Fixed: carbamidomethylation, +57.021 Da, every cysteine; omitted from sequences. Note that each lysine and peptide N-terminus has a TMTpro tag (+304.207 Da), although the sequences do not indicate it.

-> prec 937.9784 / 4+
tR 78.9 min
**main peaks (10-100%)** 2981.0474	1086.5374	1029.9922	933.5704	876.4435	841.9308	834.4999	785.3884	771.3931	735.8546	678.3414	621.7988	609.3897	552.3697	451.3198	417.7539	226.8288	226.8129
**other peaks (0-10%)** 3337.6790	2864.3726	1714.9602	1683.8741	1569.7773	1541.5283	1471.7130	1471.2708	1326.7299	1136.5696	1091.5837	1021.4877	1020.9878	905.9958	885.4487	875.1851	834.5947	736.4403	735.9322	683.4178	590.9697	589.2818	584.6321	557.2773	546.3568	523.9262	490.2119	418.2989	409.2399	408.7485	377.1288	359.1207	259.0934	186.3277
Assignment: GIAHGDEEEIDVISSSDLVEEASEVPQGTK
Reliability: confident
Elemental formula: C147[13C]14H260N36[15N]4O61
Calculated mass: 3747.8824 Da
Error: +0.6 ppm
Share of listed intensity explained: 71%
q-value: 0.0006
Protein: Type 2 DNA topoisomerase 6 subunit B (top6B, Q6MJB6)
Position in protein: 542-571
Peak assignments: 451.3198 is y1, 552.3697 is y2, 609.3897 is y3, 834.4999 is y5, 417.7539 is y5^2, 933.5704 is y6, 546.3568 is b3, 683.4178 is b4, 557.2773 is b8^2, 621.7988 is b9^2, 678.3414 is b10^2, 735.8546 is b11^2, 1569.7773 is b12, 785.3884 is b12^2, 841.9308 is b13^2, 885.4487 is b14^2, 1029.9922 is b17^2, 1086.5374 is b18^2, 408.7485 is y5-H2O^2, 409.2399 is y5-NH3^2, 876.4435 is b14-H2O^2, 1020.9878 is b17-H2O^2, 259.0934 is internal-EE, 377.1288 is internal-SSSD, 1021.4877 is b17-H2O^2+i

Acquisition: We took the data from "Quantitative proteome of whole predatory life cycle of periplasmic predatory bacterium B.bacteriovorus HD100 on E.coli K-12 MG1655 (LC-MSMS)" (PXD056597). The origin of the sample is Bdellovibrio bacteriovorus HD100. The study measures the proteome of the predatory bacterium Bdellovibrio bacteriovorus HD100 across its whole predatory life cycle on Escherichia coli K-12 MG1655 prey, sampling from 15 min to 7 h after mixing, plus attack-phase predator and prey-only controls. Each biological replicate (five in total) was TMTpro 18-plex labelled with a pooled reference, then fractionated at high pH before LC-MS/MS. Conditions of this sample: strain: HD100 and K-12 MG1655; material: cell pellet; genotype: wild type; medium: Ca/HEPES buffer. Digest: trypsin. Spectra from Orbitrap Fusion Lumos.